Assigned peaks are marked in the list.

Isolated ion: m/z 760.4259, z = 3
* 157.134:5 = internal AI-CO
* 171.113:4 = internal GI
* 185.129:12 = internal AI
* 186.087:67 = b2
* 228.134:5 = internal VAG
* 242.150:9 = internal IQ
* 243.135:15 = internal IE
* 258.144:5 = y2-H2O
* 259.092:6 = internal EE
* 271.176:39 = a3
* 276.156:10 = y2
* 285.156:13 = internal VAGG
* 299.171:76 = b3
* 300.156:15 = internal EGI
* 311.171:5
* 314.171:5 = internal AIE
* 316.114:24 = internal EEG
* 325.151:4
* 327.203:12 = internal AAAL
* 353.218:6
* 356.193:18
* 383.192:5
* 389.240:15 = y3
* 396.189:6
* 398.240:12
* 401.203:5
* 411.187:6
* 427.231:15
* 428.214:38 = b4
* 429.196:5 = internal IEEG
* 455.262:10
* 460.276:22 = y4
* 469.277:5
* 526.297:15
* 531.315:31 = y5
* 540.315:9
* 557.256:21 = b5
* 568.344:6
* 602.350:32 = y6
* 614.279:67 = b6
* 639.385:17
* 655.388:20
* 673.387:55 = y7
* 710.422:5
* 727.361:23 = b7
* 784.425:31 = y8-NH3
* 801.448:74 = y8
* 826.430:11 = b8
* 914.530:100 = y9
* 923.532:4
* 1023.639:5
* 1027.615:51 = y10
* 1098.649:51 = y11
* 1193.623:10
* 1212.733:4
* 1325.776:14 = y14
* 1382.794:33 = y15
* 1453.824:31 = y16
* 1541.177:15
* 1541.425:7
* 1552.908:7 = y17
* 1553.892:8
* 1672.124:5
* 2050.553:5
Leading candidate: (carb)-AAIEEGIVAGGGLALIQAAAALEK (confidence 0.90)
Modified residues: carbamylation on the N-terminus
Formula: C100H171N27O33
Theoretical neutral mass: 2278.2533 Da
Precursor error: +1.1 ppm
Explained intensity: 82%
From protein: Chaperonin GroEL (groL, A0A0B7GQ81)
Residues the ladder does not order: A1-A2, G11-L13, E23-K24

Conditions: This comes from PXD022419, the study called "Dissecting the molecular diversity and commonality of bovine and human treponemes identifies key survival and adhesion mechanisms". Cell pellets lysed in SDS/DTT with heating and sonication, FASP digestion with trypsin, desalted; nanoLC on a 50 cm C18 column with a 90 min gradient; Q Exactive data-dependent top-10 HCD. Conditions of this sample: organism: Treponema phagedenis; material: cell pellet. Protease: trypsin. The peptides were measured on Q Exactive.